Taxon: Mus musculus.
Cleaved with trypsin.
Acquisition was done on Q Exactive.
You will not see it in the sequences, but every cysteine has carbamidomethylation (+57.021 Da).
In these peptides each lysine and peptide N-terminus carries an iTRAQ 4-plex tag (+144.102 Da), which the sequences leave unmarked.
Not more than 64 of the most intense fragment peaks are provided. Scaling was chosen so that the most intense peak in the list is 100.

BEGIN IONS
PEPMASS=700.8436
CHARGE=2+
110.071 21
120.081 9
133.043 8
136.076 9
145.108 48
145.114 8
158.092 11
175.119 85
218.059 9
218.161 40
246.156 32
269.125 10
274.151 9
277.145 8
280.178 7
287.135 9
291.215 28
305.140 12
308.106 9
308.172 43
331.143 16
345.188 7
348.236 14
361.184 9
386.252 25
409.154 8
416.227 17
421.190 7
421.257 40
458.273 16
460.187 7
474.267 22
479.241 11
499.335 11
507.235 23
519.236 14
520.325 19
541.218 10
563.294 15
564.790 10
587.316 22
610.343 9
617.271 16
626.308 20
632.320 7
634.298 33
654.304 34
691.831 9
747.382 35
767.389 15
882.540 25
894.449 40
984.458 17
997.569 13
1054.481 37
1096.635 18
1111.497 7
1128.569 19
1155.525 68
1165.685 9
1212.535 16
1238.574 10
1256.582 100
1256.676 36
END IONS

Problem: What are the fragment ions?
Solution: y1+ +R (175.119), y4+ +GLE (474.267), y5+ +C (634.298), y6+ +I (747.382), y7+ +F (894.449), y8+ +C (1054.481), y9+ +T (1155.525), b1+ +T (246.156), b3+ +TC (507.235), b4+ +F (654.304), b5+ +I (767.389), y1-NH3+ (158.092), y2-NH3+ (287.135), y5-NH3+ (617.271), y8-NH3++ (519.236), a1+ (218.161), a3+ (479.241), a4+ (626.308), precursor-H2O++ (691.831), internal CG (218.059), internal CF (308.106), internal ICG (331.143), internal TCF (409.154), internal CFI (421.190), internal CGLE (460.187), imm F (120.081), imm C(cam) (133.043), whole tag (145.108)

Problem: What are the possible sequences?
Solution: TTCFICGLER (confidence 99%)

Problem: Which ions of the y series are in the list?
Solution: y1, y4, y5, y6, y7, y8 and y9.

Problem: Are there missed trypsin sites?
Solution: No.

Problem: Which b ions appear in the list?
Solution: b1, b3, b4 and b5.